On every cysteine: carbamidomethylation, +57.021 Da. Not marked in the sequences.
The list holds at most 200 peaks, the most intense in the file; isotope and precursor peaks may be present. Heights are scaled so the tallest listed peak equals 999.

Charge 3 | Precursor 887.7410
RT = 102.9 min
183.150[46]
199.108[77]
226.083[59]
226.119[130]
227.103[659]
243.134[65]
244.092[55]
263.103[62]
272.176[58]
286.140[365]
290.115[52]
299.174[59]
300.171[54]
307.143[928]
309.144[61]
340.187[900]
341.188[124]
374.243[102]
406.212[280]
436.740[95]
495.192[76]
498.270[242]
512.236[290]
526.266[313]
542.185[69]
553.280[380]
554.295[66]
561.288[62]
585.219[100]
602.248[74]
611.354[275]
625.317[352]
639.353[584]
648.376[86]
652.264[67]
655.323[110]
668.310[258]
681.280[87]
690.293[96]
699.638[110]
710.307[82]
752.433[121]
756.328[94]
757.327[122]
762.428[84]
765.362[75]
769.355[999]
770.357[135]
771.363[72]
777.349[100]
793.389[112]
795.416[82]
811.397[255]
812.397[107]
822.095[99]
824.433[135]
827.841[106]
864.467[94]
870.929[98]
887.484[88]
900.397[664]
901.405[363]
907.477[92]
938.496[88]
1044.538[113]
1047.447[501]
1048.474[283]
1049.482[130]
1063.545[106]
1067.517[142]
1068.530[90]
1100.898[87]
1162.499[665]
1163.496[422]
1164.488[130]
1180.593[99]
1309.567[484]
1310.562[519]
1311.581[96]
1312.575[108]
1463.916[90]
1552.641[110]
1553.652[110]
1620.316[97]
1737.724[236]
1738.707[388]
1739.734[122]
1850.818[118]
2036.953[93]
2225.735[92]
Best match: (carb)-ELPELWLGQNEFDFMTDFVCK (99%)
Mods: carbamylation on the N-terminus | Calculated monoisotopic mass: 2660.1927 Da | Precursor mass error: +3.2 ppm | Intensity explained: 65% | Protein: Cbp/p300-interacting transactivator 2 (CITED2, Q99967) | Protein positions: 242-262 | Taxon: Homo sapiens
Fragment matches: 769.355 y6 | 307.143 y2 | 340.187 LPE internal | 1162.499 y9 | 900.397 y7 | 227.103 PE internal | 639.353 PELWL internal | 1310.562 y10 iso1 | 1309.567 y10 | 1163.496 y9 iso1 | 553.280 y4 | 286.140 b2 | 901.405 y7 iso1 | 625.317 b5 | 526.266 PELW internal | 512.236 b4 | 406.212 y3 | 668.310 y5 | 811.397 b6 | 1737.724 y14 | 770.357 y6 iso1 | 341.188 LPE internal iso1 | 1850.818 y15 | 793.389 b6-H2O | 1552.641 y12 | 1553.652 y12 iso1 | 812.397 b6 iso1 | 199.108 PE-CO internal | 495.192 DFMT internal | 771.363 y6 iso2 | 243.134 EL internal | 263.103 FD internal | 226.083 NE-H2O internal | 299.174 LGQ internal | 272.176 LW-CO internal | 244.092 NE internal | 300.171 LW internal | 290.115 y2-NH3

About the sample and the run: In terms of species, the sample is from Homo sapiens. Experimental condition: strain: U2OS; treatment: hydroxyurea; time: 2 h; extract: His10-SUMO-2 conjugate purification (denaturing). The proteins were cleaved with trypsin. The data were collected using HCD fragmentation.